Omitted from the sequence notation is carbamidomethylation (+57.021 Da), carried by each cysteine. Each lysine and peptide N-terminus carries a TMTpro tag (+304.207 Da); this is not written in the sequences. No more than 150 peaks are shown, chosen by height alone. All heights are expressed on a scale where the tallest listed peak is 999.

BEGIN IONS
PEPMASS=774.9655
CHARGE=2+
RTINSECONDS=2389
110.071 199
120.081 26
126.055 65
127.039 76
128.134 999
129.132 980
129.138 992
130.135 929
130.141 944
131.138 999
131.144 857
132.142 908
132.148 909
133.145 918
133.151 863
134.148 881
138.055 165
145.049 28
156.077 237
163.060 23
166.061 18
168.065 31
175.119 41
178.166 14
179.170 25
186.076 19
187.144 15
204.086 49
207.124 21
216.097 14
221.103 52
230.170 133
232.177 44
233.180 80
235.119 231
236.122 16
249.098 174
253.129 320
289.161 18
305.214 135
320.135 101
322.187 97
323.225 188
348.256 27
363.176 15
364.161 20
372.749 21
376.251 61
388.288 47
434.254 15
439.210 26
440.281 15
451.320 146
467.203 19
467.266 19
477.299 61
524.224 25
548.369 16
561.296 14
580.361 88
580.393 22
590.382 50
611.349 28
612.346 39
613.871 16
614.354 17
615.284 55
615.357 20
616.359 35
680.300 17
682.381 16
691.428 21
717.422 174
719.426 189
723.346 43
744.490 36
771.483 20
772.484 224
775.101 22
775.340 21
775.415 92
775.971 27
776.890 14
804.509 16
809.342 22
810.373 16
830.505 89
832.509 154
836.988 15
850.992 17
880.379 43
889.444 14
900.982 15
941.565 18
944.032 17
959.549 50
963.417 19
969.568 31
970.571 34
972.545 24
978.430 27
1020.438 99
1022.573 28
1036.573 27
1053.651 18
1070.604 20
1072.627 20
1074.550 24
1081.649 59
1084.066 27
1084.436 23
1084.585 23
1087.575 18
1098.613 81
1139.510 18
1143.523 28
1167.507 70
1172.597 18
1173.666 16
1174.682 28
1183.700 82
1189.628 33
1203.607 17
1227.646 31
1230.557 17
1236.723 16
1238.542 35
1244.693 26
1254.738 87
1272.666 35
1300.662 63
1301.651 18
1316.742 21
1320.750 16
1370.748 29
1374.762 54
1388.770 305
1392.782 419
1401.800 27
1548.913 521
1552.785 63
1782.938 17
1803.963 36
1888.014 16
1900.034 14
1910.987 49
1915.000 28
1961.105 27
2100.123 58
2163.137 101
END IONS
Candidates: {"ATIEIHEK": "99%"}
Formula: C57[13C]14H119N13[15N]4O20 | Monoisotopic mass: 1547.9168 Da | Precursor error: -0.3 ppm | Matched intensity: 69% | Backbone bonds with an ion: 7 of 7 | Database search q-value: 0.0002
Fragment assignments: reporter ion at 128.13, reporter ion at 131.14, reporter ion at 129.14, reporter ion at 129.13, reporter ion at 130.14, reporter ion at 130.14, reporter ion at 133.15, reporter ion at 132.15, reporter ion at 132.14, reporter ion at 134.15, reporter ion at 133.15, reporter ion at 131.14, parent at 1548.91, immonium H at 110.07, b4 at 719.43, y3 at 717.42, b5 at 832.51, y1 at 451.32, tag ion at 305.21, y4 at 830.51, y2 at 580.36, b7 at 1098.61, b2 at 477.30, b1 at 376.25, y5 at 959.55, b3 at 590.38, b6+i at 970.57, b6 at 969.57, a1 at 348.26, a4 at 691.43, y6 at 1072.63, a5 at 804.51

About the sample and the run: Sample from Rattus norvegicus. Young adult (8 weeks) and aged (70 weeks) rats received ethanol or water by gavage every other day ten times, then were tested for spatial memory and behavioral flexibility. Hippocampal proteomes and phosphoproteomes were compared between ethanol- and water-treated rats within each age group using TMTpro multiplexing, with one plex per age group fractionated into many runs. The sample: material: hippocampus; time: aged (70 weeks old at start); tmt mix: ethanol gavage and water gavage rats; fraction: 24. Digestion protease: trypsin. Measured on Q Exactive HF.